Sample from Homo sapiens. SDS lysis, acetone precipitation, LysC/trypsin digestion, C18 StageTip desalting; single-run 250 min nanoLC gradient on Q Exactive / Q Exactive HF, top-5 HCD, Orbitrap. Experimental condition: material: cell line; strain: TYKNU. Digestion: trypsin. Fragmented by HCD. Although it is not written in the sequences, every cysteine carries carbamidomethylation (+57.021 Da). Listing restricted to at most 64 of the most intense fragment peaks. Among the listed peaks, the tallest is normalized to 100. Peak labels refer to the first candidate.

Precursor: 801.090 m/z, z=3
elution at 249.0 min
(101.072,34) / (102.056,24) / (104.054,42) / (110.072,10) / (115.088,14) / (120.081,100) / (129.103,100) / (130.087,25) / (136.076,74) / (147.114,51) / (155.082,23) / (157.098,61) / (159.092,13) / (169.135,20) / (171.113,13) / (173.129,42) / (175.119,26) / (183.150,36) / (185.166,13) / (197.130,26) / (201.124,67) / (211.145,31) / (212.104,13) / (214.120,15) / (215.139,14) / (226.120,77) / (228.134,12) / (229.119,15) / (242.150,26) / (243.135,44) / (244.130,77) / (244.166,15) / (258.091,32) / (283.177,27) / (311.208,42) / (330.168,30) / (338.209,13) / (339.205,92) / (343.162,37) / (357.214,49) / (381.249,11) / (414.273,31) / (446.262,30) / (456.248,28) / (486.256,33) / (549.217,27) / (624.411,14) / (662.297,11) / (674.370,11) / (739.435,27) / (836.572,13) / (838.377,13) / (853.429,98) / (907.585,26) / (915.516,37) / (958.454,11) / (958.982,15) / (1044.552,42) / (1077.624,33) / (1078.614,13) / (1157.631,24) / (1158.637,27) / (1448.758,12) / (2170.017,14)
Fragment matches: {"147.114": "y_1", "446.262": "y_4", "915.516": "y_9", "1044.552": "y_10", "1157.631": "y_11", "1448.758": "y_13", "853.429": "y_15++", "157.098": "b_1", "244.130": "b_2", "357.214": "b_3", "486.256": "b_4", "130.087": "y_1-NH3", "226.120": "b_2-H2O", "339.205": "b_3-H2O", "129.103": "a_1", "171.113": "int AV", "173.129": "int SL-CO", "183.150": "int PL-CO", "201.124": "int SL", "211.145": "int PL", "215.139": "int LE-CO", "229.119": "int LD", "242.150": "int QL", "243.135": "int LE", "258.091": "int PC", "330.168": "int SLE", "549.217": "int PCYQ", "662.297": "int PCYQL", "101.072": "immonium Q", "102.056": "immonium E", "136.076": "immonium Y", "1158.637": "y_11 13C"}
Interpretation: [Carbamyl]-LSLEPLPCYQLELDAAVAEVK, 0.99
Mods: carbamylation on the N-terminus
Elemental formula: C107H173N25O35S
Theoretical neutral mass: 2400.2247 Da
Protein match: NudC domain-containing protein 1 (NUDCD1, Q96RS6)
Protein's organism: Homo sapiens
Precursor neutral mass: 2400.248 Da